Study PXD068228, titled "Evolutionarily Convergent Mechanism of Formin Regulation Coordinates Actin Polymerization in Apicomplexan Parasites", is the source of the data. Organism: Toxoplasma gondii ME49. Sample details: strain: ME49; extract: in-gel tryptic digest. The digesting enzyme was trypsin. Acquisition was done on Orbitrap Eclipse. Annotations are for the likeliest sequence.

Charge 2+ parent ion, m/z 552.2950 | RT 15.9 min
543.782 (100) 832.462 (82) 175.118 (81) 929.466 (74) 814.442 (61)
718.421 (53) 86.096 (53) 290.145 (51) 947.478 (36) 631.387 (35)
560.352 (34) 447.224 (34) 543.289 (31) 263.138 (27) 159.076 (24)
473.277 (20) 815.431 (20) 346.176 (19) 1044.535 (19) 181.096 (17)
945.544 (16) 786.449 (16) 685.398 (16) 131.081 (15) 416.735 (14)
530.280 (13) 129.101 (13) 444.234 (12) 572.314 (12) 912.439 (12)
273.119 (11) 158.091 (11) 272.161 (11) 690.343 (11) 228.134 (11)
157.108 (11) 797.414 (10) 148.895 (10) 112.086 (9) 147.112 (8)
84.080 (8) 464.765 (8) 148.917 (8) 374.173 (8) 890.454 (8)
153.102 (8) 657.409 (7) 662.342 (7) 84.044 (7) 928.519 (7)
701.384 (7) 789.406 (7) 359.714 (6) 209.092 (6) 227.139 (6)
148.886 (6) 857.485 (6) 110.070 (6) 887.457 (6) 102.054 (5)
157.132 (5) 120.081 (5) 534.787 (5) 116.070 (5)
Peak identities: 175.118 is y1, 290.145 is y2, 690.343 is y6, 789.406 is y7, 890.454 is y8, 947.478 is y9, 572.314 is b6, 685.398 is b7, 814.442 is b8, 929.466 is b9, 157.108 is y1-H2O, 158.091 is y1-NH3, 273.119 is y2-NH3, 797.414 is b8-NH3, 912.439 is b9-NH3, 786.449 is a8, 543.289 is precursor-H2O 2+, 543.782 is precursor-NH3 2+, 131.081 is GT-CO internal, 159.076 is GT internal, 272.161 is TVA internal, 84.044 is imm(E-H2O), 86.096 is imm(L/I), 102.054 is imm(E), 112.086 is imm(R-NH3)
Likeliest peptide: RGTVASLEDR (prob. 0.99)
Monoisotopic mass: 1102.5731 Da | Explained intensity: 54% | Cleavages seen: 8 of 9 | Protein's organism: Toxoplasma gondii | Residues whose order the peaks leave open: A5-S6